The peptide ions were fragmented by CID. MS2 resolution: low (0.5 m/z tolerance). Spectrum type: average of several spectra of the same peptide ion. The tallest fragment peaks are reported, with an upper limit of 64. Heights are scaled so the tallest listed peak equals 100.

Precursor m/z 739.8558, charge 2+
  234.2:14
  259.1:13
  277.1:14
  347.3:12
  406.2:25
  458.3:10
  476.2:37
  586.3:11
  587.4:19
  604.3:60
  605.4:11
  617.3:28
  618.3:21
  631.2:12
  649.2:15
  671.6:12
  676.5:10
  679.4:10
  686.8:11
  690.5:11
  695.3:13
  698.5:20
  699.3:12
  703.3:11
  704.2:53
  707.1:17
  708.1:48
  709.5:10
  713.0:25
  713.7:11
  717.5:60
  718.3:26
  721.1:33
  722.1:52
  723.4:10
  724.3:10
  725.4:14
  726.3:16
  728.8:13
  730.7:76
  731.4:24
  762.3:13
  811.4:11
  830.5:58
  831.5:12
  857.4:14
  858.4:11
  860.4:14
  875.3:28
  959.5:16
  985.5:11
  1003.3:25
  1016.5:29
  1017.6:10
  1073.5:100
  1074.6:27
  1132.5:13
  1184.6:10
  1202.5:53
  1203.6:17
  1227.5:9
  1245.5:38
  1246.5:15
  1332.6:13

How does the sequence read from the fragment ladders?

The precursor at m/z 739.8558 with charge 2+ has a neutral mass of 1477.697 Da.

y ladder, starting at 19.018 for water plus a proton, read from the C-terminus:
y2 234.2: +215.2 = possibly K/Q + S, or N + T (order not shown)
y3 347.3: +113.1 = L/I
y4 476.2: +128.9 = E
y5 604.3: +128.1 = K/Q
y6 717.5: +113.2 = L/I
y7 830.5: +113.0 = L/I
y8 959.5: +129.0 = E
y9 1016.5: +57.0 = G
y10 1073.5: +57.0 = G
y11 1202.5: +129.0 = E
What is left from the last y ion to MH+: 276.2 = possibly E + F, or E + M(+15.99), or L/I + Y (order not shown)

b ladder from the N-terminus, baseline proton = 1.007:
b2 277.1: +276.1 = possibly E + F, or E + M(+15.99), or L/I + Y (order not shown)
b3 406.2: +129.1 = E
b? 649.2: +243.0 = possibly D + K/Q, or E + N, or G + W, or R + S (order not shown)
b? 762.3: +113.1 = L/I
b? 875.3: +113.0 = L/I
b? 1003.3: +128.0 = K/Q
b? 1132.5: +129.2 = E
b? 1245.5: +113.0 = L/I
b? 1332.6: +87.1 = S
How far from the last b ion to MH+ minus water? 128.1 = K/Q

Putting the steps together: [276.1 Da]EGGELL(K/Q)ELS(K/Q). This is not a full sequence. I and L are not distinguished.

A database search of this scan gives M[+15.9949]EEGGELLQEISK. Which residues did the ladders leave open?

Gap 276.1 -> M[+15.9949]E (276.078)
Its calculated mass is 1477.697 Da, and the precursor gives 1477.697.

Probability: 99%
Ion assignments: y2 (234.2); b2-H2O (259.1); b2 (277.1); y3 (347.3); b3 (406.2); y4 (476.2); y5-H2O (586.3); y5 (604.3); y5 isotope (605.4); b6-H2O (631.2); b6 (649.2); y6 (717.5); p-H2O^2 (730.7); b7 (762.3); y7 (830.5); y7 isotope (831.5); b8-H2O (857.4); b8 (875.3); y8 (959.5); b9 (1003.3); y9 (1016.5); y9 isotope (1017.6); y10 (1073.5); y10 isotope (1074.6); b10 (1132.5); y11-H2O (1184.6); y11 (1202.5); y11 isotope (1203.6); b11-H2O (1227.5); b11 (1245.5); b11 isotope (1246.5); b12 (1332.6)